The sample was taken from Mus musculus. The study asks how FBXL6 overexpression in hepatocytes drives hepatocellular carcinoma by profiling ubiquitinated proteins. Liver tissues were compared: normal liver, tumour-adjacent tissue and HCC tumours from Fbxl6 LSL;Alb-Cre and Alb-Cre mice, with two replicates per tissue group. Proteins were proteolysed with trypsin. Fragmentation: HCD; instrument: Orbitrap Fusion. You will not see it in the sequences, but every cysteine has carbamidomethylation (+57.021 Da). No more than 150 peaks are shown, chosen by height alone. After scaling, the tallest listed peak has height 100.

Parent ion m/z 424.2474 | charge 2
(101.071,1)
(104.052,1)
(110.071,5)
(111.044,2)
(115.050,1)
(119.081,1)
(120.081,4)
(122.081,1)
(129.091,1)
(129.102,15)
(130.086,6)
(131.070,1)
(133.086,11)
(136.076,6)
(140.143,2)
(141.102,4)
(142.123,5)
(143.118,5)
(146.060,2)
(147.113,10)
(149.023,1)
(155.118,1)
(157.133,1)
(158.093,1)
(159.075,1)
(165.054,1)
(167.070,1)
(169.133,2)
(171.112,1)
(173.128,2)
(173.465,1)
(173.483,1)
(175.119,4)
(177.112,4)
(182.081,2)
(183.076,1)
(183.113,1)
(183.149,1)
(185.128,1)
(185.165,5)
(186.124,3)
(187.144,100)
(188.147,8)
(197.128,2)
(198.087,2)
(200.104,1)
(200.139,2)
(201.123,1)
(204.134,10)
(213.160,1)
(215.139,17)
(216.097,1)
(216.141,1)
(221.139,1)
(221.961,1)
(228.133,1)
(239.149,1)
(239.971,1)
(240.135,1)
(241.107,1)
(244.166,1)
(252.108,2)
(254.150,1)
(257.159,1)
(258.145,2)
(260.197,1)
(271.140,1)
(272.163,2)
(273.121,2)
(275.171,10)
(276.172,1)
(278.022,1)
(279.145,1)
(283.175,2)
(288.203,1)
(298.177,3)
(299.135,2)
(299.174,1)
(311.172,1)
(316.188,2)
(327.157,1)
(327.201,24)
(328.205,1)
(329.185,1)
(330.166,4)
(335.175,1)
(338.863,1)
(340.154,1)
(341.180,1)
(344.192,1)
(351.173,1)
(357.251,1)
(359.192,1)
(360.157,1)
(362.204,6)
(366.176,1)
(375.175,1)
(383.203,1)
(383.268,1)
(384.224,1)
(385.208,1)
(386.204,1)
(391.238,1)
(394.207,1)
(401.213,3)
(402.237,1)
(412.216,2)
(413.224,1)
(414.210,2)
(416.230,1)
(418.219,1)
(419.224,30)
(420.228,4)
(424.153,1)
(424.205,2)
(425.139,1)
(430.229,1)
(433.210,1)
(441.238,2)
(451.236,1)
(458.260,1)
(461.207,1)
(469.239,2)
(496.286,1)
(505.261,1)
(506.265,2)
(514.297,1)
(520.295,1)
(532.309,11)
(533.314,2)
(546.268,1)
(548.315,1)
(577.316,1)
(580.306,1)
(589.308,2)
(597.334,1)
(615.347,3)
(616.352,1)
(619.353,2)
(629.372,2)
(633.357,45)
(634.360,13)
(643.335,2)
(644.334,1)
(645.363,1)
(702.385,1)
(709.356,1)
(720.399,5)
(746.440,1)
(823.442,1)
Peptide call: TITIGSAGK - 75%; or TLTIGSAGK - 25%
Observed mass: 846.480 Da
Peak identities, taking the likeliest candidate: y1-H2O (129.102) | y1-NH3 (130.086) | internal IG-CO (143.118) | y1 (147.113) | internal SA (159.075) | internal IG (171.112) | y2-H2O (186.124) | a2 (187.144) | a2 isotope (188.147) | b2-H2O (197.128) | internal GSA-H2O (198.087) | y2 (204.134) | b2 (215.139) | internal GSA (216.097) | b2 isotope (216.141) | y3-H2O (257.159) | y3-NH3 (258.145) | internal GSAG (273.121) | y3 (275.171) | y3 isotope (276.172) | b3-H2O (298.177) | b3 (316.188) | internal IGSA (329.185) | y4-H2O (344.192) | internal TIGS (359.192) | y4 (362.204) | y5-H2O (401.213) | y5 (419.224) | y5 isotope (420.228) | y6-H2O (514.297) | y6 (532.309) | y6 isotope (533.314) | y7-H2O (615.347) | y7-H2O isotope (616.352) | y7 (633.357) | y7 isotope (634.360) | y8 (746.440)